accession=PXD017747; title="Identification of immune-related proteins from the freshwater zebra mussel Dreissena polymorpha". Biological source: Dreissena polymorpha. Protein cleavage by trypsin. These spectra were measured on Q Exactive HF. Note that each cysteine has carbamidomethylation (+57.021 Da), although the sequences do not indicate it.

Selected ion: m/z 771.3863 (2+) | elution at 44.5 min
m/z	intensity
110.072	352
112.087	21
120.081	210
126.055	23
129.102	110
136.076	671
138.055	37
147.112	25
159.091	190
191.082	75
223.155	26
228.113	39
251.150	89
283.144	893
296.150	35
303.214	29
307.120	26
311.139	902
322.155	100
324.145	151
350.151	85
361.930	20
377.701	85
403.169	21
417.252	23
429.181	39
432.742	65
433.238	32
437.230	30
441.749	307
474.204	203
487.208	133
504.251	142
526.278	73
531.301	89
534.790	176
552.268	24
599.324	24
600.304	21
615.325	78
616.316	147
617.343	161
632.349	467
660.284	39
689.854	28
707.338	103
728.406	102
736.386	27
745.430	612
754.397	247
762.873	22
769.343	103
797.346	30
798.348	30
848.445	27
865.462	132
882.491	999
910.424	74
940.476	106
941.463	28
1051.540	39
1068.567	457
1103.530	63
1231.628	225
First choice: YFYWHLTNNRK
Chance of being right: 0.99
Chemical formula: C74H100N20O17 | Monoisotopic mass: 1540.7575 Da | Precursor error: +0.3 ppm | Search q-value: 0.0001 | Protein's organism: Dreissena polymorpha
Annotation: 110.072 immonium H, 112.087 immonium R-NH3, 120.081 immonium F, 129.102 y1-H2O, 136.076 immonium Y, 147.112 y1, 159.091 immonium W, 223.155 int. HL-CO, 251.150 int. HL, 283.144 a2, 296.150 int. WH-CO, 303.214 y2, 311.139 b2, 322.155 int. YW-CO, 324.145 int. WH, 350.151 int. YW, 417.252 y3, 432.742 y7-H2O^2+, 433.238 y7-NH3^2+, 437.230 int. WHL, 441.749 y7^2+, 474.204 b3, 487.208 int. YWH, 526.278 y8-NH3^2+, 531.301 y4, 534.790 y8^2+, 615.325 y5-NH3, 616.316 y9^2+, 632.349 y5, 660.284 b4, 689.854 y10^2+, 728.406 y6-NH3, 745.430 y6, 762.873 precursor-NH3^2+, 769.343 a5, 797.346 b5, 798.348 b5 M+1, 865.462 y7-NH3, 882.491 y7, 910.424 b6, 1051.540 y8-NH3, 1068.567 y8, 1231.628 y9